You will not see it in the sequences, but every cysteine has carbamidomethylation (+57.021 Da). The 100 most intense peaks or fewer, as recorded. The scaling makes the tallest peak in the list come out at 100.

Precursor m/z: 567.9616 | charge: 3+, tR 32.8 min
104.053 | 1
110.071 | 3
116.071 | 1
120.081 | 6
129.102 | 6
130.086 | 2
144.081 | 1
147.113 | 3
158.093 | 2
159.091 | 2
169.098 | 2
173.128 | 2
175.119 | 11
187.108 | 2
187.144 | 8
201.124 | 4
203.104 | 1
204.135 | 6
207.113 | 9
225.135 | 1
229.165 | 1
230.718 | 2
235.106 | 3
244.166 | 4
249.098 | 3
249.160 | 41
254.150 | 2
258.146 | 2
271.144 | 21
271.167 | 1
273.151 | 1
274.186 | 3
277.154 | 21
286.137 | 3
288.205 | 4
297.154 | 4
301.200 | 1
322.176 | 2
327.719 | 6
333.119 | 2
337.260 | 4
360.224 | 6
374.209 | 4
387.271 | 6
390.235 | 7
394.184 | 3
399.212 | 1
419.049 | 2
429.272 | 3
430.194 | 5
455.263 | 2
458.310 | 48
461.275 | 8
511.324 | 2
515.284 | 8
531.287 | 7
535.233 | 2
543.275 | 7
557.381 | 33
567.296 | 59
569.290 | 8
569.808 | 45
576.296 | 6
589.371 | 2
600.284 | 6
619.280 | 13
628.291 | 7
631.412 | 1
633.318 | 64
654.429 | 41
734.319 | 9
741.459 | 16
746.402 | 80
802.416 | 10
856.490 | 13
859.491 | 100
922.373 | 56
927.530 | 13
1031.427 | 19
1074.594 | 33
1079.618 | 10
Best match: AYQQHFADSPVAVLR
Estimated confidence: 99%
Monoisotopic mass: 1700.8635 Da
Mass error: -0.3 ppm
Explained intensity: 29%
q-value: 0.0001
Organism: Chlamydomonas reinhardtii
Peaks accounted for:
y1 +R: 175.12
y2 +L: 288.21
y3 +V: 387.27
y4 +A: 458.31
y5 +V: 557.38
y6 +P: 654.43
y6++: 327.72
y7 +S: 741.46
y8 +D: 856.49
y9 +A: 927.53
y10 +F: 1074.59
b2 +AY: 235.11
b5 +QQH: 628.29
y1-NH3: 158.09
y9-H2O++: 455.26
b9-NH3: 1031.43
a2: 207.11
QQH internal: 394.18
H immonium: 110.07
F immonium: 120.08

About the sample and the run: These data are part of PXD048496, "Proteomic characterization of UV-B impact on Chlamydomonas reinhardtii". Sample source (organism): Chlamydomonas reinhardtii. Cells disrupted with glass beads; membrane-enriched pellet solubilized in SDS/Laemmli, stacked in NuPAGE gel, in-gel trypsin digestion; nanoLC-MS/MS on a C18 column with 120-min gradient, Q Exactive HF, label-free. Recorded for this sample: material: cells, membrane-enriched pellet; treatment: control (UV-B blocked); time: 16 h; medium: High Salt Medium. Proteolytic enzyme: trypsin. Measured on Q Exactive HF.